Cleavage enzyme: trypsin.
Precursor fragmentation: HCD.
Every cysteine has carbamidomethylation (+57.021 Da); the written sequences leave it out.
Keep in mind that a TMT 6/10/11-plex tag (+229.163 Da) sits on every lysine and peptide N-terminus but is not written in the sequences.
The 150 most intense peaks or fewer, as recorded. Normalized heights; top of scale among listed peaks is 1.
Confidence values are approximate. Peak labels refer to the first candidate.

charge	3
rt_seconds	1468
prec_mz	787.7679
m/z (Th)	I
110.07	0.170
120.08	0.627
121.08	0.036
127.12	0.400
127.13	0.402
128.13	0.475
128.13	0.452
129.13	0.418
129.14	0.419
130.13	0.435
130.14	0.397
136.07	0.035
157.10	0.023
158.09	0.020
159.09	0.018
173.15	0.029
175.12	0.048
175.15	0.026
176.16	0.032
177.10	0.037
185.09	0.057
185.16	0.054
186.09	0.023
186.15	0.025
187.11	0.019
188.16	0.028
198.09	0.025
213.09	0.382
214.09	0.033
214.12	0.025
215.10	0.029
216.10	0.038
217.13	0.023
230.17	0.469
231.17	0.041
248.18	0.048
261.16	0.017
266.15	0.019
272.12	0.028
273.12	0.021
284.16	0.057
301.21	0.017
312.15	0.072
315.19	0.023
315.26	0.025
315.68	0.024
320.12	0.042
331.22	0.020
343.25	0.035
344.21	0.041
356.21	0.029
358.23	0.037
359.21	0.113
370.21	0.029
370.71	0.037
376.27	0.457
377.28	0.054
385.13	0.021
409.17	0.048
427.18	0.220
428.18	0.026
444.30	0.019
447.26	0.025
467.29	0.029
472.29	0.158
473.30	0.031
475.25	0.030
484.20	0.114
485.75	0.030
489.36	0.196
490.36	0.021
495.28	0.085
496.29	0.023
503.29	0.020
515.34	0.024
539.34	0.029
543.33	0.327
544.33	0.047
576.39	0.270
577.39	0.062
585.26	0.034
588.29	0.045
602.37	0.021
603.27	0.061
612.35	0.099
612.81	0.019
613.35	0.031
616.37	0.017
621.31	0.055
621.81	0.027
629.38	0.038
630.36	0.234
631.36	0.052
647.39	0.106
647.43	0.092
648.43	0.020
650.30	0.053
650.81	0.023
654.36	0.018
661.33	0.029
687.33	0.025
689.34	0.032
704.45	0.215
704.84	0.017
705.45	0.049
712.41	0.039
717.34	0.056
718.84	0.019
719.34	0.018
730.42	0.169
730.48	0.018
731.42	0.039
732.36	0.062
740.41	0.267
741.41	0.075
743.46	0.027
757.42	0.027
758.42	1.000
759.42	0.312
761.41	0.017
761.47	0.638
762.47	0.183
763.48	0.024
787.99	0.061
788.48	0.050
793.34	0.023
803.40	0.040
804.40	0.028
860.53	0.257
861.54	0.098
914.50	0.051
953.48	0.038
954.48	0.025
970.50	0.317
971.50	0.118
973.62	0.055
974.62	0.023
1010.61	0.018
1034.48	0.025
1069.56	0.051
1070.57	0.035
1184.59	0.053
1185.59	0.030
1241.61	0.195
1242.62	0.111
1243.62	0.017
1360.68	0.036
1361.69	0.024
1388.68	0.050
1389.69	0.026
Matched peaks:
376.27  y1
489.36  y2
576.39  y3
647.43  y4
704.45  y5
761.47  y6
860.53  y7
973.62  y8
359.21  b1
472.29  b2
543.33  b3
630.36  b4
758.42  b5
970.50  b7
1069.56  b8
1184.59  b9
1241.61  b10
1388.68  b11
344.21  y5-NH3^2+
743.46  y6-H2O
612.35  b4-H2O
740.41  b5-H2O
953.48  b7-NH3
331.22  a1
444.30  a2
515.34  a3
602.37  a4
730.42  a5
1360.68  a11
157.10  internal VG
185.09  internal PD-CO
186.09  internal GGA
187.11  internal DV-CO
198.09  internal SQ-H2O
213.09  internal PD
214.12  internal VGG
215.10  internal DV
216.10  internal SQ
261.16  internal FL
272.12  internal VDG
273.12  internal GGAS
312.15  internal PDV
320.12  internal DGF
427.18  internal PDVD
484.20  internal PDVDG
120.08  imm(F)
230.17  tag ion
127.12  reporter
127.13  reporter
128.13  reporter
128.13  reporter
129.13  reporter
129.14  reporter
130.13  reporter
130.14  reporter
121.08  imm(F) isotope
214.09  internal PD isotope
231.17  tag ion isotope
377.28  y1 isotope
428.18  internal PDVD isotope
473.30  b2 isotope
490.36  y2 isotope
544.33  b3 isotope
577.39  y3 isotope
613.35  b4-H2O isotope
631.36  b4 isotope
648.43  y4 isotope
705.45  y5 isotope
731.42  a5 isotope
741.41  b5-H2O isotope
759.42  b5 isotope
762.47  y6 isotope
861.54  y7 isotope
954.48  b7-NH3 isotope
971.50  b7 isotope
974.62  y8 isotope
1070.57  b8 isotope
1185.59  b9 isotope
1242.62  b10 isotope
1243.62  b10 2nd isotope
1361.69  a11 isotope
1389.69  b11 isotope
Best candidate: ELASQPDVDGFLVGGASLK 99%
Theoretical neutral mass: 2360.2993 Da; Precursor mass error: -7.4 ppm; Matched intensity: 84%; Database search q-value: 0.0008; Observed mass: 2360.282 Da; Residues whose order the peaks leave open: P6-D7